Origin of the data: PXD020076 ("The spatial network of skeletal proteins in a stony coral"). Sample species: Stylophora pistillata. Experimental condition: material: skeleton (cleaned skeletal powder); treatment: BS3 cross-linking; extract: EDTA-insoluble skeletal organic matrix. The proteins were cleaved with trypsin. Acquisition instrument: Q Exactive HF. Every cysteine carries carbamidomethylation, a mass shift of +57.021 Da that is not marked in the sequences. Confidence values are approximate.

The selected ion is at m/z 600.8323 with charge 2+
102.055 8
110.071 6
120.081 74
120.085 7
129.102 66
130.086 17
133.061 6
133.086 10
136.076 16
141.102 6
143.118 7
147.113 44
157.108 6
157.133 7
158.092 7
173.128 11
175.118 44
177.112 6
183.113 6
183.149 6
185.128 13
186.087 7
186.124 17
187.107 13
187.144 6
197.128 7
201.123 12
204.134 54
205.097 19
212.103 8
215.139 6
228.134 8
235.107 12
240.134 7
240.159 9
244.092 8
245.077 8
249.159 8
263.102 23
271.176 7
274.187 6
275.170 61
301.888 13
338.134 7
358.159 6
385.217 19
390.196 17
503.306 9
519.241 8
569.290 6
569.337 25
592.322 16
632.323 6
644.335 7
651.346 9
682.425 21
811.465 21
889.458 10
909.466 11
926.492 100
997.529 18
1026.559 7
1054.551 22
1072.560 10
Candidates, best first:
* RIDLALEDAGK - 99%
Modified residues: none | Matched intensity: 59% | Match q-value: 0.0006 | Protein match: Collagen alpha-3(VI) chain (COL6A3, A0A2B4RUX8) | Protein positions: 7033-7043 | Protein's organism: Stylophora pistillata | Neutral mass: 1199.650 Da | Order not fixed by the main ion series: R1-D3, L4-A5
Labelled peaks: 102.055 is Imm-E, 129.102 is y1-H2O, 130.086 is y1-NH3, 147.113 is y1, 157.133 is int. LA-CO, 185.128 is int. LA, 186.124 is y2-H2O, 187.107 is y2-NH3, 204.134 is y2, 244.092 is int. DAG, 245.077 is int. ED, 275.170 is y3, 358.159 is int. LED, 385.217 is b3, 390.196 is y4, 519.241 is y5, 569.337 is b5, 592.322 is parent-NH3++, 632.323 is y6, 682.425 is b6, 811.465 is b7, 909.466 is b8-NH3, 926.492 is b8, 997.529 is b9, 1026.559 is a10, 1054.551 is b10